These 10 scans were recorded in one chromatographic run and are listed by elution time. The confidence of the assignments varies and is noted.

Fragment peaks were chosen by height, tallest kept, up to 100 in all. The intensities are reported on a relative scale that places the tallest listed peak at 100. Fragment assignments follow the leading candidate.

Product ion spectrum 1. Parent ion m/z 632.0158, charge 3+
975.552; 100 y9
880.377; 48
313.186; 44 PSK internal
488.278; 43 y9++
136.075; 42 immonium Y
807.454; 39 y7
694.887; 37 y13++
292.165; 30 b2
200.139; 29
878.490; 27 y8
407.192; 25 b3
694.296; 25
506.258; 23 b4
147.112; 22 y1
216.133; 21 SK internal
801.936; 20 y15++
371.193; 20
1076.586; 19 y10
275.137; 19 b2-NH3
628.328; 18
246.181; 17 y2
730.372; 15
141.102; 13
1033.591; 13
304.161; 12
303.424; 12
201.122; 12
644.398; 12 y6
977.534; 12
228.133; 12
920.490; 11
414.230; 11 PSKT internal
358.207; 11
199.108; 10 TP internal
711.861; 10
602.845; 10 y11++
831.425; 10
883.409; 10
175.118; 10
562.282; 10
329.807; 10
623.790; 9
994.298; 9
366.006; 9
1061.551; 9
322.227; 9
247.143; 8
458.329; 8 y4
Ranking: {"YKDVPSKTPAYGEVLVK": "99%"}

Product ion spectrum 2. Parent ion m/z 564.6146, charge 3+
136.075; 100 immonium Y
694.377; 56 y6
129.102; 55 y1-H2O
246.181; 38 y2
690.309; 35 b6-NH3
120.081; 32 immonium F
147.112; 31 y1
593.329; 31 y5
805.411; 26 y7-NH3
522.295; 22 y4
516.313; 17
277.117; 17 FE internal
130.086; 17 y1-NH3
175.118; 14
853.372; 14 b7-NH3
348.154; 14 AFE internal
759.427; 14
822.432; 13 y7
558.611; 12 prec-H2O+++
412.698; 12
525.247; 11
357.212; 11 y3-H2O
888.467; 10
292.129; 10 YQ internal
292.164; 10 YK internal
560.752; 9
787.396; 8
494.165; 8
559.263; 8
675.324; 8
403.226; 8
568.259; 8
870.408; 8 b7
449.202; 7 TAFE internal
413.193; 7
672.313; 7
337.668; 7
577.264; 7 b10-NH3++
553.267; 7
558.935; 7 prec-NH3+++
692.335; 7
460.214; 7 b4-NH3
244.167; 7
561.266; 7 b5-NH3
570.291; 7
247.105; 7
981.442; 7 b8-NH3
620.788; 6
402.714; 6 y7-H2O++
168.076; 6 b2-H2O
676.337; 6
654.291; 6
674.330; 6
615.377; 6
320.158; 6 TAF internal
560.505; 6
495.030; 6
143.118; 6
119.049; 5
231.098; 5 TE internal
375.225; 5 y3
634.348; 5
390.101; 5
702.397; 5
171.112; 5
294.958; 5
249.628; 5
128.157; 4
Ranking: {"QGYKTEYQTAFEVK": "99%"}

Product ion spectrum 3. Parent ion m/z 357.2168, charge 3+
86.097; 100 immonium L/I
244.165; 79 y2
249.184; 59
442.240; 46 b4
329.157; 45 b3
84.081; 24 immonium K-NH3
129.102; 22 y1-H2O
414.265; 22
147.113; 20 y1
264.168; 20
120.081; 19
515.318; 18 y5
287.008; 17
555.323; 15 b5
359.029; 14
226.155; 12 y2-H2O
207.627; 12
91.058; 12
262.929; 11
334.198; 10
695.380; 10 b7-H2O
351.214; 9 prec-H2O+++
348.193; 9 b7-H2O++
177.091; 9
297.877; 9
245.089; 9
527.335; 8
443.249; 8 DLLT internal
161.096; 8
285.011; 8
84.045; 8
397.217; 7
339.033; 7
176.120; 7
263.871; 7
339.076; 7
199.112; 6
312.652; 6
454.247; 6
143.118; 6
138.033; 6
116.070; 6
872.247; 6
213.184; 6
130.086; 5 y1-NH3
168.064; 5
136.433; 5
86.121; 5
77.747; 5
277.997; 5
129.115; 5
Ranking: {"GRDLLTGLPK": "99%"}

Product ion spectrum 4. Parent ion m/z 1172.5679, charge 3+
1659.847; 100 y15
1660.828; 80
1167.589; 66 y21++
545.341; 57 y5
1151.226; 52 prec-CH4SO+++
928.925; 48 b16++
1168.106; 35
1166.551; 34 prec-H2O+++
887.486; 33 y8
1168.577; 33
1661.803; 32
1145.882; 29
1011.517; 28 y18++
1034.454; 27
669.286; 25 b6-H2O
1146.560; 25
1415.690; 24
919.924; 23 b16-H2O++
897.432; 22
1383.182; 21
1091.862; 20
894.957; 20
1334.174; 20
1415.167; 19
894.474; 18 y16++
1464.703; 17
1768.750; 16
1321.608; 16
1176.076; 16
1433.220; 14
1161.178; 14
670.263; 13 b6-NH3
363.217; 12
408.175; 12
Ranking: {"EDNQTVYGM(ox)KPSQPHKPLQSMTDINDGLISR": "60%"}

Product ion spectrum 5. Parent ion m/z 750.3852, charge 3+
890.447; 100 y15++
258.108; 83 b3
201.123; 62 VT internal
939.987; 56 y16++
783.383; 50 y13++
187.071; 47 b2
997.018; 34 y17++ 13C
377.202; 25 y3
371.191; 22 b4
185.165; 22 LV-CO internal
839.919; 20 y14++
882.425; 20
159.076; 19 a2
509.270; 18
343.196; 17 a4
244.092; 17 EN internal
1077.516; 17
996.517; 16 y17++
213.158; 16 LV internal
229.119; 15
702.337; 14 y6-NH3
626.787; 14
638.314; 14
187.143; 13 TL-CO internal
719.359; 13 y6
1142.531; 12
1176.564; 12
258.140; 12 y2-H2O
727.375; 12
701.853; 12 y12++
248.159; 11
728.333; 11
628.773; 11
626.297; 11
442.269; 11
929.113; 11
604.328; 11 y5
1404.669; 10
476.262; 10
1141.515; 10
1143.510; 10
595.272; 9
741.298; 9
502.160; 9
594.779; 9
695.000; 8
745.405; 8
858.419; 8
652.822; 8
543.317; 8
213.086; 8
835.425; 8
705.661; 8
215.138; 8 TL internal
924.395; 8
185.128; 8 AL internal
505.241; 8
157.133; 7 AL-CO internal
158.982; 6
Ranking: {"GEALVTLYANRENVDQVTEK": "99%"}

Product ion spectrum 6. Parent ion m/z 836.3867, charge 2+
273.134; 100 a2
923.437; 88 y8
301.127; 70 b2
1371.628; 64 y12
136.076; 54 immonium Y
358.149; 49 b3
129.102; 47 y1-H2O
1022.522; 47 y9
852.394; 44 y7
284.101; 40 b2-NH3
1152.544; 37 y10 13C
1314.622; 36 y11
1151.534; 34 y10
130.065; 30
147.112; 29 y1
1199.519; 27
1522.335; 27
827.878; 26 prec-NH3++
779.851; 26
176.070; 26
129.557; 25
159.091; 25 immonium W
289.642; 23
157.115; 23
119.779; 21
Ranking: {"NWGYEVAEKEFGDK": "90%"}

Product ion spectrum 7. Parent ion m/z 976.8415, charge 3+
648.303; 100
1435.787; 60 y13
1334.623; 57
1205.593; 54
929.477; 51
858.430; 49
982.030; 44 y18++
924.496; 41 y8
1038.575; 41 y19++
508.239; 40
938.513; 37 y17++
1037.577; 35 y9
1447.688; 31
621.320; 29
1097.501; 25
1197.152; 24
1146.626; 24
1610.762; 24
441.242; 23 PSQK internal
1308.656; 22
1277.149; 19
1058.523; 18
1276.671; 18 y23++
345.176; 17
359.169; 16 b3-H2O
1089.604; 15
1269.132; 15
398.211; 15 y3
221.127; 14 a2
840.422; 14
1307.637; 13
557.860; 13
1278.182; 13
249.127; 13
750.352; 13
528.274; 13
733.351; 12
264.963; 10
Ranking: {"FTQC(cam)TNTISPSQKPTSILGGWIINHK": "90%"}

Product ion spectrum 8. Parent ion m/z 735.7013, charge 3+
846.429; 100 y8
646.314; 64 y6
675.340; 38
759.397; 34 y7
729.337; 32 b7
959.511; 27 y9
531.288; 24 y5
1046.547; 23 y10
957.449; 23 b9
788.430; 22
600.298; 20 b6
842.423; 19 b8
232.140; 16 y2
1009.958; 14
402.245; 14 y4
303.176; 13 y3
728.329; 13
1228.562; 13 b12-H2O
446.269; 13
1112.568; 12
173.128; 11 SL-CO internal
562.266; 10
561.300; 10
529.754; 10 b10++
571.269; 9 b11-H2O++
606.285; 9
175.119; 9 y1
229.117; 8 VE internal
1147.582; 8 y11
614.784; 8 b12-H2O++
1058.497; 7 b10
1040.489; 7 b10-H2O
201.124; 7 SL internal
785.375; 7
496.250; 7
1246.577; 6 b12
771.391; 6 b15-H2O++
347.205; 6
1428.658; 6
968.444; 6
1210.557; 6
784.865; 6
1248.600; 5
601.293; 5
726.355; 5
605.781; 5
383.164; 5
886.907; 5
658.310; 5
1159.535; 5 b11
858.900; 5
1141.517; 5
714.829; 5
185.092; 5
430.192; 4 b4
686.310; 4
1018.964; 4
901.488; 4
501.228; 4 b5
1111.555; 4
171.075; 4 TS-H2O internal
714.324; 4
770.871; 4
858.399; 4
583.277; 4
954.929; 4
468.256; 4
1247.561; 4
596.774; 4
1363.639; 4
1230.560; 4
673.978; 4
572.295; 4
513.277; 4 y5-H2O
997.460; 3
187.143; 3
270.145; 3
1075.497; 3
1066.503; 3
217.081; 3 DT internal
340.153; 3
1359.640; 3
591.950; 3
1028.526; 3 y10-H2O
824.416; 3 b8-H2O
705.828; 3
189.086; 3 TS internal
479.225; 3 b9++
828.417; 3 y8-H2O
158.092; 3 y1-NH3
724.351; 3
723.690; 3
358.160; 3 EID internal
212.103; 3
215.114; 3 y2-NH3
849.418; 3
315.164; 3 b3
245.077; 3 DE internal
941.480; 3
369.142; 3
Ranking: {"KADDAVEIDTTSLSIDEVAGR": "99%"}

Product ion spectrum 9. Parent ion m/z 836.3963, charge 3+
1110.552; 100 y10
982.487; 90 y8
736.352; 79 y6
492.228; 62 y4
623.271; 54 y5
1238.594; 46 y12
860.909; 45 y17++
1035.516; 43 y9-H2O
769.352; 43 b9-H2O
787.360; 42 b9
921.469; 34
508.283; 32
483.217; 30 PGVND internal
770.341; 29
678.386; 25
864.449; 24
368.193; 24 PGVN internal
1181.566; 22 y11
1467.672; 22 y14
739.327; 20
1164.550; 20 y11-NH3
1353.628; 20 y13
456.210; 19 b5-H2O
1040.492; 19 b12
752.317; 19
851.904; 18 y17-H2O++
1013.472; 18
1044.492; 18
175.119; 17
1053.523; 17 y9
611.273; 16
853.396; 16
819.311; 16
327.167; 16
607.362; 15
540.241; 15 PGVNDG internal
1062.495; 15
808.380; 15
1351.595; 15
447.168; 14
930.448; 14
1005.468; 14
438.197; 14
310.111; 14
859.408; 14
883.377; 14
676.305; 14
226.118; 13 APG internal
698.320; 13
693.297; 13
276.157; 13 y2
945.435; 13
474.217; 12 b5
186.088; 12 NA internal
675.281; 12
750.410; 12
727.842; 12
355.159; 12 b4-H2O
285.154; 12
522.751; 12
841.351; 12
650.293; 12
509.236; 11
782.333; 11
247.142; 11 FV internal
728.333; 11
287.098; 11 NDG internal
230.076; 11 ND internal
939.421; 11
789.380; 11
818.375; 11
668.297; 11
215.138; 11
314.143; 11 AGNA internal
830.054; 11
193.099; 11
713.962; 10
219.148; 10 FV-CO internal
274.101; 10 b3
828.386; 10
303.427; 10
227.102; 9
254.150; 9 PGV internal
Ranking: {"EGSVTAGNAPGVNDGAGAFVLMSEEK": "99%"}

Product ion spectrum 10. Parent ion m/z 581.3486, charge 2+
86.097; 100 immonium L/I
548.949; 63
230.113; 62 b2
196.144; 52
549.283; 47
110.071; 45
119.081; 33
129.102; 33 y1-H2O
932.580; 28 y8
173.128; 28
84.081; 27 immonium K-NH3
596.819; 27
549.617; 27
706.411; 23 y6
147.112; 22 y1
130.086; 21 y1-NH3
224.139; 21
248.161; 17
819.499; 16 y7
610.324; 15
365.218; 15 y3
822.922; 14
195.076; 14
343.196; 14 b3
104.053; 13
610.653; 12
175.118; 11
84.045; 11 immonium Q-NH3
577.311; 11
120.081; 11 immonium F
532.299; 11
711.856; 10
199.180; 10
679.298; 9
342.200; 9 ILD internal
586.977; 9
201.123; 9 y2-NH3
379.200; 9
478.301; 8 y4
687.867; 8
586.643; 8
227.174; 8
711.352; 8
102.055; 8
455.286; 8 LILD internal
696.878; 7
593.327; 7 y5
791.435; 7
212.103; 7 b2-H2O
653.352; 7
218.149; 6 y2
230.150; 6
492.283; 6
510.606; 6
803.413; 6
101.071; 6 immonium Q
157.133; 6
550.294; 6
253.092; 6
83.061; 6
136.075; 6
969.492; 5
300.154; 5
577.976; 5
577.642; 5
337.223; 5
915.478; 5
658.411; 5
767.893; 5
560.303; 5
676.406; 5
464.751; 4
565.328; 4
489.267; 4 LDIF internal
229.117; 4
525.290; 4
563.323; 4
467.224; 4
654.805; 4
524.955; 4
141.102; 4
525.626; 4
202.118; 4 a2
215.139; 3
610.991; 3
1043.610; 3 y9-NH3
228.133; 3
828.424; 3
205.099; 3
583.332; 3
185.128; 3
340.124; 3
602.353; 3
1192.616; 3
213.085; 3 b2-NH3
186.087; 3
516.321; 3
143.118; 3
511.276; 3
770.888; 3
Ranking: {"TQLILDIFAK": "99%"}

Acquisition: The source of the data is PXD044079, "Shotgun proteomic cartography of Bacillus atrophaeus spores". In terms of species, the sample is from Bacillus atrophaeus ATCC 9372. Conditions of this sample: strain: ATCC 9372; material: spores; extract: SDS-PAGE single band, trypsin digest. Digestion of the proteins employed trypsin. The instrument used was Q Exactive HF.